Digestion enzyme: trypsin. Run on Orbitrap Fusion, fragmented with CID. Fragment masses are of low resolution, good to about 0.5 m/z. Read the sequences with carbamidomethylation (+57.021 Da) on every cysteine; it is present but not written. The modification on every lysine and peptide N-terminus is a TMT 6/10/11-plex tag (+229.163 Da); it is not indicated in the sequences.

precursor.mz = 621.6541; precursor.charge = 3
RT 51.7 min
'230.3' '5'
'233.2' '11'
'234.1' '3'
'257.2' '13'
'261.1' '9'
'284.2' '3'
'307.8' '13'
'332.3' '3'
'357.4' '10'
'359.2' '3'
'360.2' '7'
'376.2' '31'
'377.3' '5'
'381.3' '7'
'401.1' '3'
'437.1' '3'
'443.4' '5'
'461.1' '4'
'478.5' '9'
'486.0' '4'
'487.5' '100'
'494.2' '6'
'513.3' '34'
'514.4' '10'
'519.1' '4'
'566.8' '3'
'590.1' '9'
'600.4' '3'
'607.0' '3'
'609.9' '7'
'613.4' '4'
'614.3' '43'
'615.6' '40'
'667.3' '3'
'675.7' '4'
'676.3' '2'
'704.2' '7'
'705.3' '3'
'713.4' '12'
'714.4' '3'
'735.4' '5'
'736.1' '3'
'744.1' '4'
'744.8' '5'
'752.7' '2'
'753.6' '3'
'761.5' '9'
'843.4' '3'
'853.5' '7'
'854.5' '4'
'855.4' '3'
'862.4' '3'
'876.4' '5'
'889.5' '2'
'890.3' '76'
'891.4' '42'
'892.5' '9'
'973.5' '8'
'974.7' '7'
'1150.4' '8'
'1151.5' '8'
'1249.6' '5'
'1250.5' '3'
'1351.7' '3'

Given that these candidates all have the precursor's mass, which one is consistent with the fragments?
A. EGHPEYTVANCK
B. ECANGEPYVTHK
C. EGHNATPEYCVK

It is B, ECANGEPYVTHK.

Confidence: almost certain, 99%
Fragment assignments: 257.2 [y(2)^2] | 307.8 [y(3)^2] | 357.4 [y(4)^2] | 376.2 [y(1)] | 377.3 [y(1) isotope] | 478.5 [y(6)-18^2] | 487.5 [y(6)^2] | 494.2 [b(7)^2] | 513.3 [y(2)] | 514.4 [y(2) isotope] | 519.1 [b(2)] | 590.1 [b(3)] | 614.3 [y(3)] | 615.6 [parent-18^3] | 704.2 [b(4)] | 705.3 [b(4) isotope] | 713.4 [y(4)] | 714.4 [y(4) isotope] | 752.7 [y(11)^2] | 876.4 [y(5)] | 890.3 [b(6)] | 891.4 [b(6) isotope] | 973.5 [y(6)] | 1150.4 [b(8)] | 1249.6 [b(9)] | 1250.5 [b(9) isotope]